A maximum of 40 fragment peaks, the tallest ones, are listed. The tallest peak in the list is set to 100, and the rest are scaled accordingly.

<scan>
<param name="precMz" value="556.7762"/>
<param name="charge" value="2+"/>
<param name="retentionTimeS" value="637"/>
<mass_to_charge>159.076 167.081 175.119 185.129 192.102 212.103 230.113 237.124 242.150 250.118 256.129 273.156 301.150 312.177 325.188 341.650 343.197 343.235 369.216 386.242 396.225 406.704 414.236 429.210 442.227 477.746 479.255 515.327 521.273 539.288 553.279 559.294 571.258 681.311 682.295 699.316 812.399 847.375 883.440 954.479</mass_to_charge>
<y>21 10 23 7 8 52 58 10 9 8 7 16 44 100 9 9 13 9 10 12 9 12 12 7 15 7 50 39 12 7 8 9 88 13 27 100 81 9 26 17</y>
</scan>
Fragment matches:
175.119	y1+ +R
312.177	y2+ +H
571.258	y5+ +GSD
699.316	y6+ +Q
812.399	y7+ +L
406.704	y7++
883.440	y8+ +A
442.227	y8++
954.479	y9+ +A
477.746	y9++
159.076	b2+ +AS
230.113	b3+ +A
301.150	b4+ +A
414.236	b5+ +L
681.311	y6-H2O+
682.295	y6-NH3+
341.650	y6-NH3++
212.103	b3-H2O+
396.225	b5-H2O+
273.156	a4+
386.242	a5+
185.129	AL internal
242.150	LQ internal
343.197	SAAL internal
Putative peptide: ASAALQGSDHR [99%]
Mods: none
Formula: C44H73N17O17
Mass error: +0.7 ppm
Share of listed intensity explained: 78%
Backbone bonds with an ion: 7 of 10
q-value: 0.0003
Protein match: 5-methyltetrahydropteroyltriglutamate--homocysteine S-methyltransferase (LOC107791827, A0A1S3ZYM9)
Position in protein: 401-411
Order taken from the database: A1-S2, G7-D9

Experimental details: The sample derives from Nicotiana benthamiana. Sample conditions: material: leaf; treatment: biotin labelling; time: 30 min; extract: streptavidin enrichment of biotinylated proteins. Digestion was done with trypsin. The mass spectrometer used was Q Exactive, with HCD as the fragmentation method.